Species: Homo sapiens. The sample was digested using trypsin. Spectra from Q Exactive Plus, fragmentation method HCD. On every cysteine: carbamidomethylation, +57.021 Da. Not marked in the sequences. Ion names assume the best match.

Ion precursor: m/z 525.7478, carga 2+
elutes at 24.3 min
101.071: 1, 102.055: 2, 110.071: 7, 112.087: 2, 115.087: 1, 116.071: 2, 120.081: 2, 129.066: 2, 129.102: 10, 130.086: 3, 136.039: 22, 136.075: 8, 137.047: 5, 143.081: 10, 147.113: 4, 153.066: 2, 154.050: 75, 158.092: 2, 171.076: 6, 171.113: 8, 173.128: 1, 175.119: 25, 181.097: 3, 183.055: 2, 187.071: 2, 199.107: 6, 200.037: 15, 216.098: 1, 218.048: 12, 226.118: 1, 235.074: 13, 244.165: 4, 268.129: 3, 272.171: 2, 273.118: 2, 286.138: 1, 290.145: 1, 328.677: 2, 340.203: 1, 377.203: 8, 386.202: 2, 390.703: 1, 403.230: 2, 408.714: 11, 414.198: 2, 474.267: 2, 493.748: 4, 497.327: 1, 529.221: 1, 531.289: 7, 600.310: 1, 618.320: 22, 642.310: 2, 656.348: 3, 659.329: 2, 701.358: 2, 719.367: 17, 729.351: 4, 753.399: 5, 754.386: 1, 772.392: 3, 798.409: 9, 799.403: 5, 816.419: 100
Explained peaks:
- y1 +R, 175.12
- y2 +D, 290.15
- y3 +L, 403.23
- y4 +A, 474.27
- y5 +G, 531.29
- y6 +S, 618.32
- y7 +T, 719.37
- y8 +P, 816.42
- y8(2+), 408.71
- b2 +SM(ox), 235.07
- y1-NH3, 158.09
- y2-NH3, 273.12
- y3-NH3, 386.20
- y6-H2O, 600.31
- y7-H2O, 701.36
- y8-H2O, 798.41
- b2-CH4SO, 171.08
- b3-CH4SO, 268.13
- prec-CH4SO(2+), 493.75
- int. GA-CO, 101.07
- int. GA, 129.07
- int. PT-CO, 171.11
- int. PT-H2O, 181.10
- int. PT, 199.11
- int. SGA, 216.10
- int. PTS, 286.14
- int. PTSGA, 414.20
- Imm-R-NH3, 112.09
Proposed sequence: SM(ox)PTSGALDR, 0.99
Modifications: oxidation on M2 | Matched intensity: 53% | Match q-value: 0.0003 | Protein match: Phosphoglucomutase-1 (PGM1, P36871) | Protein positions: 334-343 | Organism: Homo sapiens | Residues the ladder does not order: S1-M2